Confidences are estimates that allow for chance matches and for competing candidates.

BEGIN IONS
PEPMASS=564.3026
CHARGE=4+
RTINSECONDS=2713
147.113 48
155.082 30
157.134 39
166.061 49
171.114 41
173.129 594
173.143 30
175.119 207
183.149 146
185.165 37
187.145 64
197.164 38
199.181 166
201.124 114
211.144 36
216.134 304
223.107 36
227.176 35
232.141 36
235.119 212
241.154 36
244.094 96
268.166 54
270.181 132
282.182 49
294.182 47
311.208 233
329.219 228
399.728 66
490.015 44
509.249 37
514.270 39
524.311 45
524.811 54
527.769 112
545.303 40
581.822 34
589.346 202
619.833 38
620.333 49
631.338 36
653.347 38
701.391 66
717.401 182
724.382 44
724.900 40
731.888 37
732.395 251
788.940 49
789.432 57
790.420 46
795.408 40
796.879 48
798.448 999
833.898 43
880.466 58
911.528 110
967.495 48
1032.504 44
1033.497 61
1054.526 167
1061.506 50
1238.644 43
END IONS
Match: SLPHENKPLALSSYQTNKAR
Posterior probability: 0.99
Modifications: none
Formula: C98H160N30O31
Monoisotopic mass: 2253.1866 Da
Precursor error: -2.3 ppm
Share of listed intensity explained: 34%
Backbone bonds with an ion: 11 of 19
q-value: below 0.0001
Observed mass: 2253.181 Da
Residues the ladder does not order: S1-L2, H4-N6, P8-L9, A10-L11, T16-A19
Labelled peaks:
| m/z | ion |
|---|---|
| 173.13 | a2 |
| 175.12 | y1 |
| 589.35 | y5 |
| 717.40 | y6 |
| 1054.53 | y9 |
| 270.18 | a3 |
| 201.12 | b2 |
| 527.77 | y9²⁺ |
| 880.47 | y7 |
| 788.94 | y14²⁺ |
| 282.18 | int PLA |
| 620.33 | y11²⁺ M+1 |
| 967.50 | y8 |
| 490.02 | y17⁴⁺ |
| 1238.64 | y11 |
| 724.90 | y13²⁺ |
| 619.83 | y11²⁺ |
| 509.25 | int HENK |
Probably mixed in: SKLPGIVAEGR [z=2] - b2 216.13, y2 232.14, b3 329.22, y7 701.39, y8 798.45, y9 911.53

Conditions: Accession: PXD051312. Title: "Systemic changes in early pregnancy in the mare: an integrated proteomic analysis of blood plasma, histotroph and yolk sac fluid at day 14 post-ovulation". Sample: Equus caballus. The digestion used trypsin. MS/MS fragmentation: HCD.